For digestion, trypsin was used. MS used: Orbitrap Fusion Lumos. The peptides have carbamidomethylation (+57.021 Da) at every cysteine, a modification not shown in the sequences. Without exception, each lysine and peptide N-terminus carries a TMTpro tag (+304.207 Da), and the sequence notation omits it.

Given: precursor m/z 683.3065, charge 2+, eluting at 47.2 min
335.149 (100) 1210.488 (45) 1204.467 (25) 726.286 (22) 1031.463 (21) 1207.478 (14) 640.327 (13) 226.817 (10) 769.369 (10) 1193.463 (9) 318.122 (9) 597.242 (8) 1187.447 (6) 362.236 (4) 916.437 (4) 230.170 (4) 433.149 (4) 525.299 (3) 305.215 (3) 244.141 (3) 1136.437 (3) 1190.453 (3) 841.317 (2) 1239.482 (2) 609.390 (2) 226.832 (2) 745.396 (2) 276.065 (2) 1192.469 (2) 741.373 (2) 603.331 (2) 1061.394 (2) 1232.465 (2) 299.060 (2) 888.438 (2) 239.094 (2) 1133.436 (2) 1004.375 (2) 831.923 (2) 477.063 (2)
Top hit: GYDEFDCR (firm)
Modifications: only the fixed ones; Monoisotopic mass: 1364.5992 Da; Mass error: -0.5 ppm; Intensity explained: 59%; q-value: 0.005; From protein: Putative hydrolase (Bd0978, Q6MP85); Protein's organism: Bdellovibrio bacteriovorus; Stretches of unproven order: C7-R8
Peaks accounted for:
276.065 → internal-DC
305.215 → whole tag
318.122 → y2-NH3
335.149 → y2
362.236 → b1
433.149 → y3-NH3
525.299 → b2
597.242 → y4
640.327 → b3
726.286 → y5
741.373 → a4
769.369 → b4
841.317 → y6
888.438 → a5
916.437 → b5
1004.375 → y7
1031.463 → b6